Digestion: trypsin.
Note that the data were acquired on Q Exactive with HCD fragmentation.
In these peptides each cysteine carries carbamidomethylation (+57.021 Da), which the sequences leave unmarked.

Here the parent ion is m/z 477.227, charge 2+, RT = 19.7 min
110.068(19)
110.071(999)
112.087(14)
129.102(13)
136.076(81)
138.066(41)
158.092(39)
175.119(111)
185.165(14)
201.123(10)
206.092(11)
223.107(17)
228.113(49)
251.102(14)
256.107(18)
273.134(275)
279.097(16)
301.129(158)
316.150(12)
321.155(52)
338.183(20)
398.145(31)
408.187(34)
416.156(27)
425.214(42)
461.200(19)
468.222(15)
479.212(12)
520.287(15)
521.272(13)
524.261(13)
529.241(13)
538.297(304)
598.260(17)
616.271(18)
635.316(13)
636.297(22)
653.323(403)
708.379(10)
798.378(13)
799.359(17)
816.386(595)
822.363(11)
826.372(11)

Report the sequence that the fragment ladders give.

The precursor at m/z 477.227 with charge 2+ has a neutral mass of 952.439 Da.

The y ions, taken from the C-terminus, build up from water plus a proton (19.018):
y1 175.119: +156.101 = R
y2 338.183: +163.064 = Y
y3 425.214: +87.031 = S
y4 538.297: +113.083 = L/I
y5 653.323: +115.026 = D
y6 816.386: +163.063 = Y
Spacing between the final y ion and MH+: 137.06 = H

From a start of one proton (1.007), the b ions read from the N-terminal end:
b2 301.129: +300.122 = a gap consistent with H + Y, or N + W
b3 416.156: +115.027 = D
b4 529.241: +113.085 = L/I
b5 616.271: +87.030 = S
Step from the last b ion to MH+ less water: 319.17 = a gap consistent with R + Y

The peptide assignment is HYDLSYR, for which the calculated mass is 952.440 Da. The masses do not tell L from I, so that choice is not read from the ladders.

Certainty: almost certain
Peaks accounted for: 110.07: immonium H | 112.09: immonium R-NH3 | 136.08: immonium Y | 158.09: y1-NH3 | 175.12: y1 | 201.12: int. LS | 223.11: int. SY-CO | 251.10: int. SY | 273.13: a2 | 279.10: int. YD | 301.13: b2 | 316.15: int. DLS | 321.16: y2-NH3 | 338.18: y2 | 398.15: b3-H2O | 408.19: y3-NH3 | 416.16: b3 | 425.21: y3 | 468.22: precursor-H2O^2 | 479.21: int. YDLS | 520.29: y4-H2O | 521.27: y4-NH3 | 529.24: b4 | 538.30: y4 | 598.26: b5-H2O | 616.27: b5 | 635.32: y5-H2O | 636.30: y5-NH3 | 653.32: y5 | 798.38: y6-H2O | 799.36: y6-NH3 | 816.39: y6